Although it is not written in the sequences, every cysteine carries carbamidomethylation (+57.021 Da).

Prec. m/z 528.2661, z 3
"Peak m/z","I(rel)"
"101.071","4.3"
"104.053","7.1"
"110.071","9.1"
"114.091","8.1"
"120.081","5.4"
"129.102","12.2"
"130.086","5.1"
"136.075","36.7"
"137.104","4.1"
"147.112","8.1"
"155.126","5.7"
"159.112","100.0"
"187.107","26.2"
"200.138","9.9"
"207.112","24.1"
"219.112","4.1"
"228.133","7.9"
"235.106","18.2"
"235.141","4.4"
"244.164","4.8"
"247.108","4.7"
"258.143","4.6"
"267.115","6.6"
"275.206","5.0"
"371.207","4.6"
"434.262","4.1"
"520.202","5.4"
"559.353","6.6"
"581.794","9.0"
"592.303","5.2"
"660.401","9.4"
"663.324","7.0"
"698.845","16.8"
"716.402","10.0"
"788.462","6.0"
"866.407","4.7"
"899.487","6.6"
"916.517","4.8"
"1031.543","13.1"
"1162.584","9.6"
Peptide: SVAYMDQQTGNLKK - 0.99
Modifications: none
Calculated monoisotopic mass: 1581.7821 Da
Mass error: -3.5 ppm
Bond coverage: 10 of 13
Source protein: Collagen alpha-1(I) chain (COL1A1, P02452)
Stretches of unproven order: S1-V2, G10-L12
Explained peaks: imm. Q = 101.071, imm. M = 104.053, y1-H2O = 129.102, y1-NH3 = 130.086, imm. Y = 136.075, y1 = 147.112, a2 = 159.112, b2 = 187.107, NL-CO internal = 200.138, AY-CO internal = 207.112, NL internal = 228.133, AY internal = 235.106, b3 = 258.143, y2 = 275.206, y5 = 559.353, y10++ = 581.794, y6 = 660.401, y11++ = 663.324, y12++ = 698.845, y7 = 788.462, y8-NH3 = 899.487, y8 = 916.517, y9 = 1031.543, y10 = 1162.584

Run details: Sample from Homo sapiens. Recorded for this sample: material: cultured cells; method: SILAC triplex (light, medium, heavy), Q Exactive HCD DDA; mixed cell types: embryonic stem cells, embryonic stem cell-derived MSC, bone marrow-derived MSC; extract: nuclear protein fraction; fraction: 11. Fragment ions were generated by HCD.